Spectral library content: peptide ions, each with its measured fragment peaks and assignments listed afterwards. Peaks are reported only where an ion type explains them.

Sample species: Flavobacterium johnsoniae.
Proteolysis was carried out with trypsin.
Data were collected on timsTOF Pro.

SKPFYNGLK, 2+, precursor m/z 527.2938
425.181; 17 "int FYN"
431.258; 85 "y4"
522.236; 17 "int PFYN"
594.322; 111 "y5"
692.340; 45 "int PFYNGL"
741.397; 217 "y6"
821.420; 66 "y7-NH3"
838.447; 1000 "y7"
907.463; 12 "b8"
966.544; 31 "y8"
Match confidence: 99%